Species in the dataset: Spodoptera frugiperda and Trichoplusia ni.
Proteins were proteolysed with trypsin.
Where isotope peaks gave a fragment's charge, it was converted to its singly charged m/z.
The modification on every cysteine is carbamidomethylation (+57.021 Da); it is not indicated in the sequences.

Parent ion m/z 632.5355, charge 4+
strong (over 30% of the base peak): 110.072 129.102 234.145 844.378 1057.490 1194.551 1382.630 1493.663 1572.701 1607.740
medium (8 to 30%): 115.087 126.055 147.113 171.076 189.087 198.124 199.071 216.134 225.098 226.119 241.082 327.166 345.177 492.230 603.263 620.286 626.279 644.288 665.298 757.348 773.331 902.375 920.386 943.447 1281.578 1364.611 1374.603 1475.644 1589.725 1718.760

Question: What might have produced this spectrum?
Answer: {"ESTSKEEEPQTSHNVSHQEESK": "99%"}

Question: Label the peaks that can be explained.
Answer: 110.072 (immonium H) | 129.102 (y1-H2O) | 147.113 (y1) | 189.087 (a2) | 198.124 (PQ-CO internal) | 199.071 (b2-H2O) | 216.134 (y2-H2O) | 225.098 (SH internal) | 226.119 (PQ internal) | 234.145 (y2) | 327.166 (PQT internal) | 345.177 (y3-H2O) | 492.230 (y4) | 603.263 (y5-NH3) | 620.286 (y5) | 644.288 (b6-H2O) | 665.298 (PQTSHN internal) | 757.348 (y6) | 773.331 (b7-H2O) | 844.378 (y7) | 902.375 (b8-H2O) | 920.386 (b8) | 943.447 (y8) | 1057.490 (y9) | 1194.551 (y10) | 1281.578 (y11) | 1364.611 (y12-H2O) | 1382.630 (y12) | 1493.663 (y13-NH3) | 1589.725 (y14-H2O) | 1607.740 (y14) | 1718.760 (y15-H2O)